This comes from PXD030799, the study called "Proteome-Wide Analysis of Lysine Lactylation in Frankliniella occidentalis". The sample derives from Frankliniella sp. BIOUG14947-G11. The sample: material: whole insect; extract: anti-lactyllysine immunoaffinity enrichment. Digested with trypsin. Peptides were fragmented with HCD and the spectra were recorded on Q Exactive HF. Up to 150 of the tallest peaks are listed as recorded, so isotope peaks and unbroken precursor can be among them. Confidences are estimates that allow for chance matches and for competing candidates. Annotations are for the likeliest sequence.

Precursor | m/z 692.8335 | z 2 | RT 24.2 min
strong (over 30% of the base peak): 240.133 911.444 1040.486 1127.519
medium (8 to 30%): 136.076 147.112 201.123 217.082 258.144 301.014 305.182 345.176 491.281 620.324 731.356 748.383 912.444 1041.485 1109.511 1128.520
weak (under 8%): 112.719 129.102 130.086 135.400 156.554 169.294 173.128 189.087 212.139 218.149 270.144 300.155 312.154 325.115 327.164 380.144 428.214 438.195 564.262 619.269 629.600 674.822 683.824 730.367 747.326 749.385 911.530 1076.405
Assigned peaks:
y(1)	147.112
y(2)	218.149
y(3)	305.182
y(4)	491.281
y(5)	620.324
y(6)	748.383
y(7)	911.444
y(8)	1040.486
y(9)	1127.519
y(9)++	564.262
b(3)	258.144
b(4)	345.176
y(1)-H2O	129.102
y(1)-NH3	130.086
y(2)-NH3	201.123
y(6)-H2O	730.367
y(6)-NH3	731.356
y(9)-H2O	1109.511
b(3)-H2O	240.133
b(4)-H2O	327.164
b(6)-H2O	619.269
b(7)-H2O	747.326
prec-H2O++	683.824
internal SE-CO	189.087
internal SE	217.082
internal SEY	380.144
Imm-Y	136.076
y(6) isotope	749.385
y(7) isotope	912.444
y(8) isotope	1041.485
y(9) isotope	1128.520
Possible sequences:
* GSLSEYQEK[+58.0055]SAK - 75%
Neutral mass: 1383.652 Da